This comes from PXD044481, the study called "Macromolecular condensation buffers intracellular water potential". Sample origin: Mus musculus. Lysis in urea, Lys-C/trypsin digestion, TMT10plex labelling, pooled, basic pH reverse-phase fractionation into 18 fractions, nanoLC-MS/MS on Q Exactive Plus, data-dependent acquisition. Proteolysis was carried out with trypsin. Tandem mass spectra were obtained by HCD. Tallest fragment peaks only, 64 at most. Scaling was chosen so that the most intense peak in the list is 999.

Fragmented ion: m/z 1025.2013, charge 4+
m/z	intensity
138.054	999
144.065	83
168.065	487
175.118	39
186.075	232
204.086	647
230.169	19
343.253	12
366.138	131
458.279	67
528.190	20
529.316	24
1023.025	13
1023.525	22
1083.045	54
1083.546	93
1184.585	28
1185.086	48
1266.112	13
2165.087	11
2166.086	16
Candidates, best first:
- [TMT6plex]-LDAPTNLQFVNETDR plus an N-glycan near 2134 Da; its composition is open, taking the precursor as the M+2 isotope peak: very likely, 90%
Neutral mass: 4096.776 Da
Marked peaks: 175.118 (y(1)+), 343.253 (b(1)+), 458.279 (b(2)+), 529.316 (b(3)+), 138.054 (oxonium HexNAc fragment), 144.065 (oxonium HexNAc fragment), 168.065 (oxonium HexNAc-2H2O), 186.075 (oxonium HexNAc-H2O), 204.086 (oxonium HexNAc), 366.138 (oxonium HexHexNAc), 528.190 (oxonium Hex2HexNAc), 1083.045 (Y1++), 1184.585 (Y2++), 2165.087 (Y1+), 230.169 (cleaved tag), 1083.546 (Y1++ iso1), 1185.086 (Y2++ iso1), 2166.086 (Y1+ iso1)